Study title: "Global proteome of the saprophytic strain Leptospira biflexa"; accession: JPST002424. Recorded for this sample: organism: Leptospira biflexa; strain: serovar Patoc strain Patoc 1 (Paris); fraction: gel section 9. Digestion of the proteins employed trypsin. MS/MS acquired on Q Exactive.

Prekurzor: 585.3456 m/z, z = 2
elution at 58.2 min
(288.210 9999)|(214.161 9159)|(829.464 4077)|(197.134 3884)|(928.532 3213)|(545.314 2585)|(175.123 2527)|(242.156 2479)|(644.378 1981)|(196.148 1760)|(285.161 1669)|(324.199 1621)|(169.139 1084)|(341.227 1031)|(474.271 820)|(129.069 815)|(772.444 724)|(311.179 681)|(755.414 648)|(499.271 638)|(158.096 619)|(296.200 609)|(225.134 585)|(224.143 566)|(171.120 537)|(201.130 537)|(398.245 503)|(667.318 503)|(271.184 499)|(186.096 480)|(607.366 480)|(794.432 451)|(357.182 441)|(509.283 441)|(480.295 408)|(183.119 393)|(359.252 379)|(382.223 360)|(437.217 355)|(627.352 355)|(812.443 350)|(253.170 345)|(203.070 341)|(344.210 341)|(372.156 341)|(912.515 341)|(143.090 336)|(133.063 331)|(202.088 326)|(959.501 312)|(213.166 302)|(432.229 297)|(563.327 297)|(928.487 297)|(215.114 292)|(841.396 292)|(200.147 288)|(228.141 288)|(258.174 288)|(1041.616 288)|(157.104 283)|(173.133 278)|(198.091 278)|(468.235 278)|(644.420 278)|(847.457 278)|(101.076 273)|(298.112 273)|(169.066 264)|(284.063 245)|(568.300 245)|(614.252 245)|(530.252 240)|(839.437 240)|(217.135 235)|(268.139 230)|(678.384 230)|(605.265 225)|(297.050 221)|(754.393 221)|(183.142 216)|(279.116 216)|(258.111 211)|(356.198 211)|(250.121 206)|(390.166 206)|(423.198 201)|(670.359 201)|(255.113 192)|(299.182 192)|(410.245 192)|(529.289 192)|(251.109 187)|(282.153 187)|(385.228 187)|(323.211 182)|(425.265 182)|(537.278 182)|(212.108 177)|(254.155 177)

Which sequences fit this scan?
- QLVGQVAADIR: confident

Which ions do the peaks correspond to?
- y2, 288.210
- a2, 214.161
- y8, 829.464
- y9, 928.532
- y5, 545.314
- y1, 175.123
- b2, 242.156
- y6, 644.378
- internal VGQ, 285.161
- b3-NH3, 324.199
- b3, 341.227
- y4, 474.271
- y7, 772.444
- y7-NH3, 755.414
- y1-NH3, 158.096
- b2-NH3, 225.134
- b2-H2O, 224.143
- b4, 398.245
- y2-NH3, 271.184
- b6-H2O, 607.366
- internal VAAD, 357.182
- b5-NH3, 509.283
- y6-NH3, 627.352
- y8-NH3, 812.443
- internal LV, 213.166
- internal QV, 228.141
- y10, 1041.616
- a1, 101.076
- b7-H2O, 678.384
- internal AAD, 258.111
- internal GQVA, 356.198
- internal QVA, 299.182
- y3-H2O, 385.228
- b3-H2O, 323.211

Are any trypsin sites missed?
Count: 0.

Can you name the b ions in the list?
b2, b3 and b4.

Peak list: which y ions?
y1, y2, y4, y5, y6, y7, y8, y9 and y10.